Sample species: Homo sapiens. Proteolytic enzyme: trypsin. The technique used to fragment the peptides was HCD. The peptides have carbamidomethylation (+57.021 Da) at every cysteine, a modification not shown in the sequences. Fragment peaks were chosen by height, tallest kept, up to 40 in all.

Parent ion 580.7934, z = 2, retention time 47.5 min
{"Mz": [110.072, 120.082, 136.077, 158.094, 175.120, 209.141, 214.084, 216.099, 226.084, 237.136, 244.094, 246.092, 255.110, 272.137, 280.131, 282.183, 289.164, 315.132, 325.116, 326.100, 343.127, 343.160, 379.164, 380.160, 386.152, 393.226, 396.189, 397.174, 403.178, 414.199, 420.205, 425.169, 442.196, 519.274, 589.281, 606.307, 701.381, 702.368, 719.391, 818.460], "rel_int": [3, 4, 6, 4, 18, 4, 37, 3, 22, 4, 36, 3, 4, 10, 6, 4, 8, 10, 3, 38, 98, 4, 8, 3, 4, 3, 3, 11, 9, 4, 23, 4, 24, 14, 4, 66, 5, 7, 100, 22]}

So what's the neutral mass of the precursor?
(m/z − 1.00728) × 2 = 1159.572 Da.

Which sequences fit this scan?
(+42.01)-GNEVISVMNR (confidence 0.99)

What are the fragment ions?
y1-NH3 = 158.094, y1 = 175.120, b2 = 214.084, int NE-CO = 216.099, int NE-H2O = 226.084, int NE = 244.094, int MN = 246.092, y2-NH3 = 272.137, y2 = 289.164, a3 = 315.132, b3-H2O = 325.116, b3-NH3 = 326.100, b3 = 343.127, y3-NH3 = 403.178, a4 = 414.199, y3 = 420.205, b4-NH3 = 425.169, b4 = 442.196, y4 = 519.274, y5-NH3 = 589.281, y5 = 606.307, y6-H2O = 701.381, y6-NH3 = 702.368, y6 = 719.391, y7 = 818.460

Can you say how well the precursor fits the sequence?
The mass error is +5.8 ppm, as the calculated m/z is 580.7901.